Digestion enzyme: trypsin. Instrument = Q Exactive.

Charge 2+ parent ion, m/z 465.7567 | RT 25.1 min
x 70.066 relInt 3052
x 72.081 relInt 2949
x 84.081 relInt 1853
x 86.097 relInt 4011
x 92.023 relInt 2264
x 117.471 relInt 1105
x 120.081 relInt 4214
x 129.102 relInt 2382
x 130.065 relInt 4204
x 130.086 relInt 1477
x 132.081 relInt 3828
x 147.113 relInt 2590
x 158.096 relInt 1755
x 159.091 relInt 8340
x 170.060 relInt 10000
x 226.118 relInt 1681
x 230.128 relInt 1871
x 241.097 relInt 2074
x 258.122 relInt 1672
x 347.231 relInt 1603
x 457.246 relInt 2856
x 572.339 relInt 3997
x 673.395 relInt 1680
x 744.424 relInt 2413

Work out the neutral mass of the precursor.
In daltons, 929.499, from (m/z − 1.00728) × 2.

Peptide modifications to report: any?
No modification to report.

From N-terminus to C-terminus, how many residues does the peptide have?
Number of residues: 8.

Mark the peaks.
m/z 70.066: imm. P
m/z 84.081: imm. K-17
m/z 86.097: imm. L/I
m/z 129.102: y1-18
m/z 130.086: y1-17
m/z 147.113: y1
m/z 159.091: imm. W
m/z 226.118: int. PQ
m/z 230.128: a2
m/z 258.122: b2
m/z 347.231: y3
m/z 457.246: prec-17(2+)
m/z 572.339: y5
m/z 673.395: y6
m/z 744.424: y7

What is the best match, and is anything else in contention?
- WATPQSIK (confidence 0.99)

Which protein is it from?
L-glutamate gamma-semialdehyde dehydrogenase (LOC103514504, A0A3Q0J968), residues 521 to 528.

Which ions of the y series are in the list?
y1, y3, y5, y6 and y7.

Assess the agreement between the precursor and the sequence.
Theoretical m/z = 465.7558, thus error = +1.9 ppm.